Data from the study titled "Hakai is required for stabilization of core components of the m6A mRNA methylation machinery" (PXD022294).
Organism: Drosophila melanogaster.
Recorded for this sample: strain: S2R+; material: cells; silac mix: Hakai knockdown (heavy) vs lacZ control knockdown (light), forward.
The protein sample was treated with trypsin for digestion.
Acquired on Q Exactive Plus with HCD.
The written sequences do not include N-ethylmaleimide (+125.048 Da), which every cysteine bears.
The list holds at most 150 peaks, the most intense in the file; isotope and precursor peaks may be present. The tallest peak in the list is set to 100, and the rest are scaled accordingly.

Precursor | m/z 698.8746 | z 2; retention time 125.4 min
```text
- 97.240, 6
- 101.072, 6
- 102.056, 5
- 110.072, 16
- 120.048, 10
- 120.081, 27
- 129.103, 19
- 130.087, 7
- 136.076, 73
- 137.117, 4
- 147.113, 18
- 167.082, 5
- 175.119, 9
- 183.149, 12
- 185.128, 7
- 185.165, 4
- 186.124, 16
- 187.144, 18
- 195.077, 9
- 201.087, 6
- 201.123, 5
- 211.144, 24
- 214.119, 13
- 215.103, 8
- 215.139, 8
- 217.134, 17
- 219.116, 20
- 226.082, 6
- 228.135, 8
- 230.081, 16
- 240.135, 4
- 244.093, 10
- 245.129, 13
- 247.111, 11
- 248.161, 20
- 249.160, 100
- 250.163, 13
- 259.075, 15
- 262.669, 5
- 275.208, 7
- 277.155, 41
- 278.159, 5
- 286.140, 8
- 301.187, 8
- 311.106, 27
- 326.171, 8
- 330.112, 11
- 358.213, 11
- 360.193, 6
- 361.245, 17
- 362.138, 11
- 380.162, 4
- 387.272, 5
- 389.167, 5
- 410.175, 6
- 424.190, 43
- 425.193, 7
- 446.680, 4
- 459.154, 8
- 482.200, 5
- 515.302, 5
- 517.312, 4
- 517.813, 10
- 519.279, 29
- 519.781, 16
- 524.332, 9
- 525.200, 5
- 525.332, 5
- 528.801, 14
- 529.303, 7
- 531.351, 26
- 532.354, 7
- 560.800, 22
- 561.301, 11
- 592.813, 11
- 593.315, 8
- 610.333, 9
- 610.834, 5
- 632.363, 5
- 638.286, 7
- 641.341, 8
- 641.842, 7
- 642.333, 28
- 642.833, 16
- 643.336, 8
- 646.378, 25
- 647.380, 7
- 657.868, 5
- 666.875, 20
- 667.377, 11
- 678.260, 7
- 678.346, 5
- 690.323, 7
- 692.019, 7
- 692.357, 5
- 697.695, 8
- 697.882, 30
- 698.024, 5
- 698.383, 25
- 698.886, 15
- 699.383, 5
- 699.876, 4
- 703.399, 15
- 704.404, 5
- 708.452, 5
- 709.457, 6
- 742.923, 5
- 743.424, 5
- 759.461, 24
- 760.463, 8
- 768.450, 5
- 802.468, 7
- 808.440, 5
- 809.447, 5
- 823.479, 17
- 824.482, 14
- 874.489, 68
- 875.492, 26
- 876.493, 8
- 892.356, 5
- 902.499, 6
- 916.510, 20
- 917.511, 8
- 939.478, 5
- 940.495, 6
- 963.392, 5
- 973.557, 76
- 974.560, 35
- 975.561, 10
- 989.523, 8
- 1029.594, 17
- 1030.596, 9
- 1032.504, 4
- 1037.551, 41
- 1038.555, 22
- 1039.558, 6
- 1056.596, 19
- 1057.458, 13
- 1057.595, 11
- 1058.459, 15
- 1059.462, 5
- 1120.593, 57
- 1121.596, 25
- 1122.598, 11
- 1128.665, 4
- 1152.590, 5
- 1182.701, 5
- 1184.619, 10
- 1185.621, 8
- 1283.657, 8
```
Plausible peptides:
1) IYM(ox)VDIDGLLTK (secure, 99%)
Modifications: oxidation on M3
Elemental formula: C63H105N13O20S
Theoretical neutral mass: 1395.7320 Da
Protein: Malic enzyme (Men-b, E1JIZ4)
Position in protein: 369-380
Observed mass: 1395.735 Da
Stretches of unproven order: G8-L9
Ion assignments: 129.103 [y1-H2O] | 130.087 [y1-NH3] | 136.076 [immonium Y] | 147.113 [y1] | 187.144 [int LT-CO] | 215.103 [int VD] | 215.139 [int LT] | 219.116 [int M(ox)V-CO] | 247.111 [int M(ox)V] | 248.161 [y2] | 249.160 [a2] | 250.163 [a2 13C] | 277.155 [b2] | 278.159 [b2 13C] | 286.140 [int IDG] | 311.106 [int YM(ox)] | 360.193 [b3-CH4SO] | 361.245 [y3] | 362.138 [int M(ox)VD] | 410.175 [int YM(ox)V] | 424.190 [b3] | 425.193 [b3 13C] | 525.200 [int YM(ox)VD] | 528.801 [y10-CH4SO++] | 529.303 [y10-CH4SO++ 13C] | 531.351 [y5] | 532.354 [y5 13C] | 560.800 [y10++] | 561.301 [y10++ 13C] | 610.333 [y11-CH4SO++] | 610.834 [y11-CH4SO++ 13C] | 638.286 [b5] | 642.333 [y11++] | 642.833 [y11++ 13C] | 643.336 [y11++ 13C2] | 646.378 [y6] | 647.380 [y6 13C] | 666.875 [parent-CH4SO++] | 667.377 [parent-CH4SO++ 13C] | 759.461 [y7] | 760.463 [y7 13C] | 874.489 [y8] | 875.492 [y8 13C] | 876.493 [y8 13C2] | 973.557 [y9] | 974.560 [y9 13C] | 975.561 [y9 13C2] | 1056.596 [y10-CH4SO] | 1057.595 [y10-CH4SO 13C] | 1120.593 [y10] | 1121.596 [y10 13C] | 1122.598 [y10 13C2] | 1283.657 [y11]
Probable second peptide in the scan: QM(ox)AEMAVDAVLNVADIEKK/3 at m/z 697.69, with 275.208 [y2] | 632.363 [y5] | 678.260 [b6] | 703.399 [y6] | 802.468 [y7] | 892.356 [b8] | 916.510 [y8] | 963.392 [b9] | 1029.594 [y9] | 1128.665 [y10]